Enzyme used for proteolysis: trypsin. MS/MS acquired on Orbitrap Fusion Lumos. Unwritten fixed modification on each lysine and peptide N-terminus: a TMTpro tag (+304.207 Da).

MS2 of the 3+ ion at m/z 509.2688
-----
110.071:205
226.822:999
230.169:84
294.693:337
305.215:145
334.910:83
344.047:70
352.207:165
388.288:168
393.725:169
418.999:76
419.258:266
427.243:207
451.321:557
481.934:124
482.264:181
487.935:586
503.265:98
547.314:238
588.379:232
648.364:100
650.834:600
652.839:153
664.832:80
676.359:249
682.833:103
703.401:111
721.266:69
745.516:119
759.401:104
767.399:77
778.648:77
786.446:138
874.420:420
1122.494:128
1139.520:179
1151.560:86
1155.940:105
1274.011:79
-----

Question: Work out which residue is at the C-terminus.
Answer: Lysine, written K.

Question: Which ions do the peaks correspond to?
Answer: 451.321 y1 +K | 588.379 y2 +H | 294.693 y2++ | 703.401 y3 +D | 352.207 y3++ | 419.258 b1 +N | 547.314 b2 +Q | 676.359 b3 +E | 786.446 y4-CH4SO | 759.401 b4-CH4SO | 874.420 b5-CH4SO | 648.364 a3 | 487.935 prec-CH4SO+++ | 503.265 prec-H2O+++ | 110.071 H immonium | 305.215 whole tag

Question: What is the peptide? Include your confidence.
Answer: NQEM[+15.9949]DHK
Reliability: high, 99%
Competing matches: -

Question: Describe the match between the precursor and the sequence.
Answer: Expected m/z 509.2690; deviation -0.4 ppm.

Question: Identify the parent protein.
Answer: Xaa-Pro aminopeptidase (pepP, Q6MR92), residues 135 to 141.